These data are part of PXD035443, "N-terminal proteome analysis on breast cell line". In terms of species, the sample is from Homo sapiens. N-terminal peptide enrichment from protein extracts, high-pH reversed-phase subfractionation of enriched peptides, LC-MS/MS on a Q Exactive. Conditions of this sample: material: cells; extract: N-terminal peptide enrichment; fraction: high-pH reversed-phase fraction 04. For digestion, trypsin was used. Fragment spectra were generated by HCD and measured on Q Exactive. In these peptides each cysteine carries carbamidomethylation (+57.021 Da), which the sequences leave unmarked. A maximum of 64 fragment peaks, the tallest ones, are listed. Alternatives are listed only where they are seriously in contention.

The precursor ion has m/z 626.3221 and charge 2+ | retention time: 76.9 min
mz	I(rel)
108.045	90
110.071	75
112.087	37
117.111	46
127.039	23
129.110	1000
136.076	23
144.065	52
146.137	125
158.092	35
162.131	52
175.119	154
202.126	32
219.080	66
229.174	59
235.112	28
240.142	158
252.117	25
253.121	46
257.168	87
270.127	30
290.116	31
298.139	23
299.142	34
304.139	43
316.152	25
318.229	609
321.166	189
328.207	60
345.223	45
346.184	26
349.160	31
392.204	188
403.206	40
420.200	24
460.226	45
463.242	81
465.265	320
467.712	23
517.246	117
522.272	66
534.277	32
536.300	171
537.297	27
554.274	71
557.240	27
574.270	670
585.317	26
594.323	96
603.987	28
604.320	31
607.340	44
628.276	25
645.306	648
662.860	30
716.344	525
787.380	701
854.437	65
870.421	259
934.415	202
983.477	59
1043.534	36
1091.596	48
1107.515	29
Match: LVDHRGGGGGGGGR - 98%
Modifications: none
Mass error: +5.4 ppm
Share of listed intensity explained: 16%
Bond coverage: 7 of 13
From protein: Probable ATP-dependent RNA helicase DDX17 (DDX17, Q92841)
Termini: one end was not made by the enzyme
Order not shown by the fragments: L1-R5
What each peak is: 175.119 y1, 346.184 y4, 403.206 y5, 460.226 y6, 517.246 y7, 574.270 y8, 316.152 y9++, 158.092 y1-NH3, 557.240 y8-NH3, 604.320 b5-NH3, 110.071 H immonium, 112.087 R-NH3 immonium